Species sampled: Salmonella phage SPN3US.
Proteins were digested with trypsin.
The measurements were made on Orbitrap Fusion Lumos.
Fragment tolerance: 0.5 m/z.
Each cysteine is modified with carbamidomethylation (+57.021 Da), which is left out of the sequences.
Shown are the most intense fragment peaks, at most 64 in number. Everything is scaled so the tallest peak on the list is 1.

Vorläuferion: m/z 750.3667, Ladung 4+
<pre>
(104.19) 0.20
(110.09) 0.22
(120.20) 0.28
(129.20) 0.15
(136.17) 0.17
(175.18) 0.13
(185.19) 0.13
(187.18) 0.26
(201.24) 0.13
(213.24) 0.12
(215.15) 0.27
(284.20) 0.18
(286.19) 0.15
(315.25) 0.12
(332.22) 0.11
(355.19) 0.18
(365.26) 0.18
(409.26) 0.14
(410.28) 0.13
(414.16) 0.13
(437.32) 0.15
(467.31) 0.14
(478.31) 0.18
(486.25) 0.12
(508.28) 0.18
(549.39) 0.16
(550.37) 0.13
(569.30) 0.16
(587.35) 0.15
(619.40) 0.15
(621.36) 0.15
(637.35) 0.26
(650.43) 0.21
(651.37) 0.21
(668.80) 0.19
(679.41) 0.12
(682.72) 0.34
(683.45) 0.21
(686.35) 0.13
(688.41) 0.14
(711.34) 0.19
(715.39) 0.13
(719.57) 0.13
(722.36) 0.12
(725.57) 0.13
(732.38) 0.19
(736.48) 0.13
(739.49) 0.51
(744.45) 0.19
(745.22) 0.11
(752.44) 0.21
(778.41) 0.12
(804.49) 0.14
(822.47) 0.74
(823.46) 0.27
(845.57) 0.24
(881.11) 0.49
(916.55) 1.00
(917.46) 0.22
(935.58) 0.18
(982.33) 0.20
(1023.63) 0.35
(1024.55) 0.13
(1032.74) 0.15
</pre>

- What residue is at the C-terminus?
  Lysine, symbol K.

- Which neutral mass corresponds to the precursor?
  It comes to 2997.438 Da, via (m/z − 1.00728) × 4.

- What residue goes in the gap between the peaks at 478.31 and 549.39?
  Subtraction gives 71.08, which matches the residue mass of alanine (A) (71.04).

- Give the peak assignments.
  y3: 365.26
y4: 478.31
y5: 549.39
y6: 650.43
y8: 822.47
y9: 935.58
b2: 187.18
b5: 508.28
b6: 621.36
b7: 736.48
b12^2+: 682.72
b13^2+: 739.49
b15^2+: 845.57
b16^2+: 881.11
b17^2+: 916.55
b19^2+: 1032.74
y8-H2O: 804.49
b19-H2O^2+: 1023.63
a4: 409.26
b9 or b18^2+: 982.33
M immonium: 104.19
H immonium: 110.09
F immonium: 120.20
y8 isotope: 823.46

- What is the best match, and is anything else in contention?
  GELHAIDMDMNHIPDAAMTIATTALFAK - 99%